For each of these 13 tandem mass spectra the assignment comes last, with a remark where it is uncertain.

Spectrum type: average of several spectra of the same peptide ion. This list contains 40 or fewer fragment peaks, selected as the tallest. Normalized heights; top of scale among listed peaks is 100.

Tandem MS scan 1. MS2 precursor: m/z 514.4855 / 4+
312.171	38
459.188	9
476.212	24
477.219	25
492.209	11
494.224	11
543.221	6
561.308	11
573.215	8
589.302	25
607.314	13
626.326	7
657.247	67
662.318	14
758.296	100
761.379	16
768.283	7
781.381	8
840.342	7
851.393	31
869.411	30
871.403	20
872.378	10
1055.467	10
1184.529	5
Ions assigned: {"y2": 312.171, "b4-18": 476.212, "b4-17": 477.219, "y8-17^2+": 492.209, "b4": 494.224, "b5-18": 589.302, "b5": 607.314, "y5": 657.247, "y6": 758.296, "y12^2+": 781.381, "b7-18": 851.393, "b7": 869.411, "y7": 871.403, "b14^2+": 872.378, "b8": 1055.467, "b9": 1184.529}
Assignment: ENLHIFDWELTDDDHR, 99%
Modifications: none; Formula: C90H127N25O31; Cleavages seen: 8 of 15

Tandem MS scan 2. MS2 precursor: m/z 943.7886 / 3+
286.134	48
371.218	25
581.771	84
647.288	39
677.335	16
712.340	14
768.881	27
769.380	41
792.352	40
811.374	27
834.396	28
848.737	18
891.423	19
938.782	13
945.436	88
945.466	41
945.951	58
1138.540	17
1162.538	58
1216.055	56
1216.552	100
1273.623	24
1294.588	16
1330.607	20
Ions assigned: {"b3": 286.134, "y10^2+": 581.771, "y11^2+": 647.288, "y5": 677.335, "b14^2+": 768.881, "b14^2+ 13C": 769.380, "y6": 792.352, "b15^2+": 834.396, "y22^3+": 848.737, "y7": 891.423, "y10": 1162.538, "y21^2+": 1216.055, "y21^2+ 13C": 1216.552}
Assignment: GIDIPDVAHVINYEMPSSVDTYTHR, 90%
Modifications: none; Formula: C124H189N33O41S; Cleavages seen: 7 of 24

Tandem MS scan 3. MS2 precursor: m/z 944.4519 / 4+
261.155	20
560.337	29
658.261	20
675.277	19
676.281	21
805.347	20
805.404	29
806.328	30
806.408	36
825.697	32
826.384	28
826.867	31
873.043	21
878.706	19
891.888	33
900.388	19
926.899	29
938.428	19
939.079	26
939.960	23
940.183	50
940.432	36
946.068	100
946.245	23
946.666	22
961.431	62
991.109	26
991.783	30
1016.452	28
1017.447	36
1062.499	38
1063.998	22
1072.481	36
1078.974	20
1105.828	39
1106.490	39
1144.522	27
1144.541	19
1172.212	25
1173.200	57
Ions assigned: {"b2": 261.155, "b5": 560.337, "y7": 805.404, "y14^2+": 826.384, "parent-18^4+": 939.960, "parent-17^4+": 940.183, "parent-17^4+ 13C": 940.432, "b18^2+": 1062.499, "y27^3+": 1072.481, "y30^3+": 1172.212}
Assignment: FLSIVYDHVINPGHWTEDM[+15.9949]RDDALEPADLFSR, 60%

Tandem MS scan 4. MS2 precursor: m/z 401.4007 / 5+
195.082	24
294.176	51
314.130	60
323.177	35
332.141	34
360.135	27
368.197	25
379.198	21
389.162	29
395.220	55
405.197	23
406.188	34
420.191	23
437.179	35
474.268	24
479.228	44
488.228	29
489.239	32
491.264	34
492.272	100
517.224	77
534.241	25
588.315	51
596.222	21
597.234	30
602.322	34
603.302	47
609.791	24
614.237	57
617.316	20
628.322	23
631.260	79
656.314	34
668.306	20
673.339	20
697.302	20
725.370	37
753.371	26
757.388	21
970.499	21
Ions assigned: {"b2": 195.082, "y2": 294.176, "b3-18": 314.130, "b3": 332.141, "y6^2+": 379.198, "b4": 389.162, "y3": 395.220, "internal PAHGG": 420.191, "internal HGQN": 437.179, "y4-18": 474.268, "y4": 492.272, "b5": 517.224, "y5-18": 602.322, "y5-17": 603.302, "b6-17": 614.237, "b6": 631.260, "y6": 757.388, "y9": 970.499}
Assignment: GHHGQNPPAHGGVHQPTFK, 99%
Modifications: none; Formula: C88H127N31O24; Cleavages seen: 10 of 18

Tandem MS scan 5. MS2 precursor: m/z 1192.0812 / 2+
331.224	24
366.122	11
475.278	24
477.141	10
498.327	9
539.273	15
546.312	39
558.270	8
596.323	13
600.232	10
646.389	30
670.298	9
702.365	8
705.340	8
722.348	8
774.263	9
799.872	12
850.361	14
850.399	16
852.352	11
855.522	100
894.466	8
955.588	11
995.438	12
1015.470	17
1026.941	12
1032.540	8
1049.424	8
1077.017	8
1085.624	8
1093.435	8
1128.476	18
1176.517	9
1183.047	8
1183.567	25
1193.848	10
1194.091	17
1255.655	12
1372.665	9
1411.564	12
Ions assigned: {"y3": 331.224, "internal SN[+0.9840]Y": 366.122, "y5": 475.278, "y6": 546.312, "b5": 558.270, "b7": 850.399, "y9": 855.522, "b8-18": 995.438, "b9": 1128.476, "parent-18^2+": 1183.047, "parent-17^2+": 1183.567, "y13": 1255.655, "b12-18": 1411.564}
Assignment: ELLSN[+0.9840]YEYDGDEVPIVAGSALK, 90%
Modifications: deamidation on N5; Formula: C106H163N23O39; Cleavages seen: 7 of 21

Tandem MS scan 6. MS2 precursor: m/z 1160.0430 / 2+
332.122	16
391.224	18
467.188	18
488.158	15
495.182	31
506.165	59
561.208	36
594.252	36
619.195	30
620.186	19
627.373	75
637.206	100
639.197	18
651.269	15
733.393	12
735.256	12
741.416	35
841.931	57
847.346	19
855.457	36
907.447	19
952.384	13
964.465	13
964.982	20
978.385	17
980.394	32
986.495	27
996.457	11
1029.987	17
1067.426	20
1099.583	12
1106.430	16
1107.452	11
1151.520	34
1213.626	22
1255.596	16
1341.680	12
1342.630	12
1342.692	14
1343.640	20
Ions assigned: {"b4-18": 488.158, "b4": 506.165, "b5-18": 619.195, "b5-17": 620.186, "y5": 627.373, "b5": 637.206, "y6": 741.416, "y14^2+": 841.931, "b7": 847.346, "y7": 855.457, "y15^2+": 907.447, "y16^2+": 964.465, "y16^2+ 13C": 964.982, "b8": 978.385, "y8": 986.495, "y17^2+": 1029.987, "y9": 1099.583, "b9": 1106.430, "parent-17^2+": 1151.520, "y10": 1213.626, "y11": 1341.680, "y11 13C": 1342.692}
Assignment: EMMNMPLMQNLMNNPELIR, 99%
Modifications: none; Formula: C96H163N27O29S5; Cleavages seen: 12 of 18

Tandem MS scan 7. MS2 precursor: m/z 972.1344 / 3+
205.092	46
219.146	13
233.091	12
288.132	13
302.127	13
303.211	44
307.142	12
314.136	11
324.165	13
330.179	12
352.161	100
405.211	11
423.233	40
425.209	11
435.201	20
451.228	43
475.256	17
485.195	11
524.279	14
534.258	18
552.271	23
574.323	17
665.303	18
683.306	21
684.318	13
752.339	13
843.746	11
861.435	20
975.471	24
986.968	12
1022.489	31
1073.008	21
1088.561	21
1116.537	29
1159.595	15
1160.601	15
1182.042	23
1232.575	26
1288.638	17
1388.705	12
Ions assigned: {"b2": 205.092, "internal TM": 233.091, "internal TAE": 302.127, "y2": 303.211, "a3": 324.165, "b3": 352.161, "internal GFVT": 405.211, "a4": 423.233, "b4": 451.228, "y4": 475.256, "a5": 524.279, "b5-18": 534.258, "b5": 552.271, "y5": 574.323, "b6-18": 665.303, "b6": 683.306, "b6 13C": 684.318, "b7-18": 752.339, "y8": 861.435, "y9": 975.471, "y19^2+": 986.968, "y20^2+": 1022.489, "y21^2+": 1073.008, "y10": 1088.561, "y22^2+": 1116.537, "y11": 1159.595, "y11 13C": 1160.601, "y23^2+": 1182.042, "y24^2+": 1232.575, "y12": 1288.638}
Assignment: FGFVTMSTAEEANAAVEALNGTEVGDRK, 99%
Modifications: none; Formula: C124H196N34O45S; Cleavages seen: 16 of 27

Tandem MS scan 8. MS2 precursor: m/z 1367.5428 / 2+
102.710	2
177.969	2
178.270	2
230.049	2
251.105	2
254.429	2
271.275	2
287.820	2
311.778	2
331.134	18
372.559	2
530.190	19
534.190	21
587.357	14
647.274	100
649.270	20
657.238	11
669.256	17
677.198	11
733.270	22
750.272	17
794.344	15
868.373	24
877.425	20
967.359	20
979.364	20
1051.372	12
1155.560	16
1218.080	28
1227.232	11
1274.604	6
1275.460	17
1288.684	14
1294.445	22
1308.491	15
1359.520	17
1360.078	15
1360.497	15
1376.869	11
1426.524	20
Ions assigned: {"b3": 331.134, "y6": 647.274, "b7-17": 733.270, "b7": 750.272, "y7": 794.344, "b12": 1308.491, "y12": 1426.524}
Assignment: GLC[+57.0215]MSSNNC[+57.0215]ANVC[+57.0215]QTENFPGGEC[+57.0215]K, 60%

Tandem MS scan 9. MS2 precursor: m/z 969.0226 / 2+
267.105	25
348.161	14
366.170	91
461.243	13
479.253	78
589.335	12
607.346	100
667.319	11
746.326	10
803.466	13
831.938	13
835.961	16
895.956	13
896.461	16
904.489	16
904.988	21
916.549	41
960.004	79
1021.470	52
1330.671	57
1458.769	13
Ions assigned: {"b2": 267.105, "b3-18": 348.161, "b3": 366.170, "b4-18": 461.243, "b4": 479.253, "b5-18": 589.335, "b5": 607.346, "y5": 667.319, "internal PEQYLD": 746.326, "b7": 803.466, "y14^2+": 835.961, "b15^2+": 895.956, "b15^2+ 13C": 896.461, "y15^2+": 904.489, "y15^2+ 13C": 904.988, "b8": 916.549, "parent-18^2+": 960.004, "y8": 1021.470, "y11": 1330.671, "y12": 1458.769}
Assignment: EHVIKPVIPEQYLDEK, 99%
Modifications: none; Formula: C89H141N21O27; Cleavages seen: 9 of 15

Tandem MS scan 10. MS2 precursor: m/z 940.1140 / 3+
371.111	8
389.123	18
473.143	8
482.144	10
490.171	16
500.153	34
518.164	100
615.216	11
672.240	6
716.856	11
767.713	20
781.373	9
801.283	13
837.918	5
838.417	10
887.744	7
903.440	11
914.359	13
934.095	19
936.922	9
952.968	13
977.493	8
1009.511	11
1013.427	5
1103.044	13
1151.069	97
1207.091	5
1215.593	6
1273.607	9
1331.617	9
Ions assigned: {"b4-18": 371.111, "b4": 389.123, "a5": 490.171, "b5-18": 500.153, "b5": 518.164, "b6": 615.216, "b7": 672.240, "y13^2+": 716.856, "y14^2+": 781.373, "b8": 801.283, "y15^2+": 837.918, "y16^2+": 903.440, "b9": 914.359, "parent-18^3+": 934.095, "y17^2+": 952.968, "y18^2+": 1009.511, "b10": 1013.427, "y21^2+": 1151.069, "y22-17^2+": 1207.091, "y22^2+": 1215.593}
Assignment: GTDDEPGEIVMIEGPIHSSNVMLYSK, 90%
Modifications: none; Formula: C121H192N30O43S2; Cleavages seen: 10 of 25

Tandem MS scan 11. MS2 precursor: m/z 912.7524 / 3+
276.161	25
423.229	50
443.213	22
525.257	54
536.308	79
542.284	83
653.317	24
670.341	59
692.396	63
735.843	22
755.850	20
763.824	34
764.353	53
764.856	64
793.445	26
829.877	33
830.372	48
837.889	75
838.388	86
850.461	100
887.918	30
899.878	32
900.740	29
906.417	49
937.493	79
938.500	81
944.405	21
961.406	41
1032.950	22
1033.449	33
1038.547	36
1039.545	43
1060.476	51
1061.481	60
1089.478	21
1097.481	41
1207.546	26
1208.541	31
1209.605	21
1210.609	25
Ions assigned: {"y2": 276.161, "y3": 423.229, "b5": 443.213, "b6-17": 525.257, "y4": 536.308, "b6": 542.284, "b7-17": 653.317, "b7": 670.341, "y6": 692.396, "y7": 793.445, "y16-18^2+": 829.877, "b8": 830.372, "y8": 850.461, "y9": 937.493, "y9 13C": 938.500, "b9": 961.406, "y10": 1038.547, "y10 13C": 1039.545, "b10": 1060.476, "b10 13C": 1061.481, "b11": 1207.546, "b11 13C": 1208.541}
Assignment: GTAVNVQC[+57.0215]MVFGN[+0.9840]M[+15.9949]GN[+0.9840]TSGTGVLFTR, 98%
Modifications: carbamidomethylation on C8, deamidation on N13, oxidation on M14 and deamidation on N16; Formula: C114H182N32O40S3; Cleavages seen: 15 of 25

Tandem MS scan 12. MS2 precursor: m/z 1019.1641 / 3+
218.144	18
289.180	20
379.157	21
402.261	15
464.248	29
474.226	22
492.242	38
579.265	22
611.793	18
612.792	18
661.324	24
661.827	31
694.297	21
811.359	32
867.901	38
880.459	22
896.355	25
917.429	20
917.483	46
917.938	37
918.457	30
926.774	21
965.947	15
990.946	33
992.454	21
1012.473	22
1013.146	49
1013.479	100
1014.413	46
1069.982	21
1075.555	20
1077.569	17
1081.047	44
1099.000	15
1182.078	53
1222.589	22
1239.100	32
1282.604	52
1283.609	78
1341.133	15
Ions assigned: {"y2": 218.144, "y3": 289.180, "b4": 379.157, "y4": 402.261, "a5": 464.248, "b5-18": 474.226, "b5": 492.242, "b6": 579.265, "y12^2+": 611.793, "y13^2+": 661.324, "y13^2+ 13C": 661.827, "b7": 694.297, "b16^2+": 811.359, "b17^2+": 867.901, "y17^2+": 880.459, "b18^2+": 917.429, "y9": 917.483, "b18^2+ 13C": 917.938, "y27^3+": 926.774, "b19^2+": 990.946, "parent-18^3+": 1013.146, "parent-17^3+": 1013.479, "b21^2+": 1069.982, "y11": 1075.555, "y21^2+": 1081.047, "y12": 1222.589, "y24^2+": 1239.100, "y25^2+": 1282.604}
Assignment: GGYTISDNSTGN[+0.9840]KPDLIVM[+15.9949]GTGSELEIAAK, 60%; or GGYTISDNSTGN[+0.9840]KPDIIVM[+15.9949]GTGSELEIAAK, 20%; or GGYTISDN[+0.9840]STGNKPDIIVM[+15.9949]GTGSELEIAAK, 5%

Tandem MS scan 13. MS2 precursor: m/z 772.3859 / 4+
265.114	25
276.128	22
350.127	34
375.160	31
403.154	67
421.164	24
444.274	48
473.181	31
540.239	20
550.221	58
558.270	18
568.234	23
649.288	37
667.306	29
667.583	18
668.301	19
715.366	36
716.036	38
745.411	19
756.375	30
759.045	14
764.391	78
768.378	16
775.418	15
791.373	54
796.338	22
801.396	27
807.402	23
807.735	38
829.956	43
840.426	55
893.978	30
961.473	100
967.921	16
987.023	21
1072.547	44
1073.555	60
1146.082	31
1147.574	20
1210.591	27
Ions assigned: {"a2": 265.114, "internal GAF": 276.128, "b3": 350.127, "b4-18": 403.154, "b4": 421.164, "y4": 444.274, "a5": 540.239, "b5-18": 550.221, "b5": 568.234, "b6-18": 649.288, "b6": 667.306, "b6 13C": 668.301, "y20^3+": 715.366, "y21^3+": 764.391, "b7": 796.338, "y22^3+": 807.402, "y22^3+ 13C": 807.735, "y15^2+": 829.956, "y23^3+": 840.426, "y16^2+": 893.978, "y20^2+": 1072.547, "y22^2+": 1210.591}
Assignment: EYGAFVEFN[+0.9840]GGQQGLLHISELSHQPVTK, 70%; or EYGAFVEFNGGQ[+0.9840]QGLLHISELSHQPVTK, 15%

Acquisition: The sample was obtained from Zea mays. Fragmented by CID.